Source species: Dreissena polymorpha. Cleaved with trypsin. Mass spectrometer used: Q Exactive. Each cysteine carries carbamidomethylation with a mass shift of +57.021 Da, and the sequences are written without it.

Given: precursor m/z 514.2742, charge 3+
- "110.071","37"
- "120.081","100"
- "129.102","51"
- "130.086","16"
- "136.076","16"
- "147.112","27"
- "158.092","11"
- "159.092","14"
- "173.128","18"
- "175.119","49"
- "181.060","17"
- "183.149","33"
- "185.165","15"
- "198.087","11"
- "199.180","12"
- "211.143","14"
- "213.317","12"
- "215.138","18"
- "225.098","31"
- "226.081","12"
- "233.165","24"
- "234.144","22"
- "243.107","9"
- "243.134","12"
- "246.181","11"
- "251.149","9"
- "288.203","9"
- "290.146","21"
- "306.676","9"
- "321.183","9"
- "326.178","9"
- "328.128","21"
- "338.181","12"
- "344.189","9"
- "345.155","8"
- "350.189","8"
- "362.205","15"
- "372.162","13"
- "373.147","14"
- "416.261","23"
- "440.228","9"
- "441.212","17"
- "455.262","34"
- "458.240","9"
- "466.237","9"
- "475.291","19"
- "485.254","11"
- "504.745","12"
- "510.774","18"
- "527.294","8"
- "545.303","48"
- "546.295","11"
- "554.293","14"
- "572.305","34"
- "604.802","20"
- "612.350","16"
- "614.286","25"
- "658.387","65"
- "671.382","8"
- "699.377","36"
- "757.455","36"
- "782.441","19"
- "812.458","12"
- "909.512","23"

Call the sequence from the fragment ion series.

The precursor at m/z 514.2742, charge 3+, has a neutral mass of 1539.801 Da.

y-ion ladder, read starting at the C-terminus, from H2O plus a proton (19.018):
y1 147.112: +128.094 = K
y2 234.144: +87.032 = S
y3 362.205: +128.061 = Q
y4 475.291: +113.086 = L/I
y5 612.350: +137.059 = H
y6 699.377: +87.027 = S
y7 812.458: +113.081 = L/I
y8 909.512: +97.054 = P
Difference between MH+ and the last y ion: 631.30 = a gap of unknown composition

These singly charged ions give only part of the sequence: [gap 631.30]PLSHLQSK. L stands for leucine or isoleucine, which have the same mass.

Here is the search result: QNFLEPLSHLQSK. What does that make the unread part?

Gap 631.30 -> QNFLE (631.297)
The peptide's calculated mass is 1539.805 Da.

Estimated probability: 0.99
Peak labels: [(120.081, "imm. F"), (129.102, "y1-18"), (110.071, "imm. H"), (699.377, "y6"), (455.262, "y8(2+)"), (225.098, "b2-18"), (147.112, "y1"), (614.286, "b5-18"), (909.512, "y8"), (234.144, "y2"), (475.291, "y4"), (510.774, "y9-18(2+)"), (130.086, "y1-17"), (612.350, "y5"), (362.205, "y3"), (373.147, "b3-17"), (372.162, "b3-18"), (226.081, "b2-17"), (338.181, "int. LSH"), (812.458, "y7"), (485.254, "b4-18"), (306.676, "y5(2+)"), (344.189, "y3-18"), (243.107, "b2"), (466.237, "int. SHLQ"), (350.189, "y6(2+)")]
Further peaks fit a co-eluting peptide: AGKIDSPLVLEQLR, 3+, precursor 513.64. Ions: y1 175.119, y2 288.203, y3 416.261, y4 545.303, b6 572.305, y5 658.387, y6 757.455, b8 782.441